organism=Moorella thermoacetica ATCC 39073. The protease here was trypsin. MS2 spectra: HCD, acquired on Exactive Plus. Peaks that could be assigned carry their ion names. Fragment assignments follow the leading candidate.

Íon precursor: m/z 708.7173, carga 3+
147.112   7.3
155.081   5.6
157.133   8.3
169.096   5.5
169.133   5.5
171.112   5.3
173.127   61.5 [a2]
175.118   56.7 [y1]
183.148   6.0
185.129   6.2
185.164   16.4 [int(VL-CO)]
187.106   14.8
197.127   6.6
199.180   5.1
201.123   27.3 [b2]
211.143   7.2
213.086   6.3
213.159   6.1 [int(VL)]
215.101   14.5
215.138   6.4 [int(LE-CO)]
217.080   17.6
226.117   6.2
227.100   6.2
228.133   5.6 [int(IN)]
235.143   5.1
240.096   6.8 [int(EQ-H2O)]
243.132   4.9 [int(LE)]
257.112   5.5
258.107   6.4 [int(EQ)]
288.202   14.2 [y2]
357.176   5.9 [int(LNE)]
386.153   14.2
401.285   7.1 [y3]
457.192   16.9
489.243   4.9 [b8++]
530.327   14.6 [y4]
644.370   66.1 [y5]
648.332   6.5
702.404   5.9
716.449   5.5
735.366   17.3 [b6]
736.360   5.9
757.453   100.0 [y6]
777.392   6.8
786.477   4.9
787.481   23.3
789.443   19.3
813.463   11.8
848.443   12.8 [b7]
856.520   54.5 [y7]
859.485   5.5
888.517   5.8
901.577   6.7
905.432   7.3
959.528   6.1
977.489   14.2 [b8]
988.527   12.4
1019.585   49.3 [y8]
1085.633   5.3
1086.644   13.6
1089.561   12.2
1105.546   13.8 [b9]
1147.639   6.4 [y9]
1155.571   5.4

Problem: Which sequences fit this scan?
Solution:
1. SINKEYLEQYVLNELIR | 99%

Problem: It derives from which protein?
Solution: Recombinase family protein (MOOR_16770, A0A1J5JGT5, Neomoorella thermoacetica), residues 339 to 355.

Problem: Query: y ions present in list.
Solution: y1, y2, y3, y4, y5, y6, y7, y8 and y9.

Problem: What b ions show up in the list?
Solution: b2, b6, b7, b8 and b9.